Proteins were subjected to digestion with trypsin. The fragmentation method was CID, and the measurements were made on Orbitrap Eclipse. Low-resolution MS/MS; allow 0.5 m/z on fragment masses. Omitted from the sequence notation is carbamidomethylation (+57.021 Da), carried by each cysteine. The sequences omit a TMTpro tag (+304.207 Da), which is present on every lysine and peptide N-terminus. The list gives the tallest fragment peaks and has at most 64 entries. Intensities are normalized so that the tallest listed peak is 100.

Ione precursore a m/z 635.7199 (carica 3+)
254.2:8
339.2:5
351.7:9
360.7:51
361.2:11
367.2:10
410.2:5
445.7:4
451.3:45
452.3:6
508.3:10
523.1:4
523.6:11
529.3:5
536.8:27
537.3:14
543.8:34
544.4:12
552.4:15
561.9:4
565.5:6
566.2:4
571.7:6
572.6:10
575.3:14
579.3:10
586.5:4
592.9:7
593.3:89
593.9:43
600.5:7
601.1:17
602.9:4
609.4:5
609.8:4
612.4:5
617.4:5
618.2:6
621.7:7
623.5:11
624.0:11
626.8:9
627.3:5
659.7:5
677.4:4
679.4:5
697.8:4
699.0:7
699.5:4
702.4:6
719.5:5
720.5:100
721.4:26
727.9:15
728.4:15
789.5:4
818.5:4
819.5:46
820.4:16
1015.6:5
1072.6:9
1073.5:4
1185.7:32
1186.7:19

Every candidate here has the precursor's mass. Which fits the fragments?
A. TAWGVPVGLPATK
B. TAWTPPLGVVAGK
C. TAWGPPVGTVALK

TAWGVPVGLPATK, option A. b and y ions that find a matching peak: 13 for A, 7 for B and 6 for C.

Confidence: 99%
Interpreted peaks: y4++ or b4++ 360.7, y6++ 445.7, y1 451.3, y1 13C 452.3, b7++ 508.3, b8++ 536.8, y8++ 543.8, y2 552.4, b9++ or y9++ 593.3, y3 623.5, b11++ 677.4, y4 720.5, y4 13C 721.4, b12++ 727.9, b5 819.5, b5 13C 820.4, b7 1015.6, b8 1072.6, b8 13C 1073.5, b9 or y9 1185.7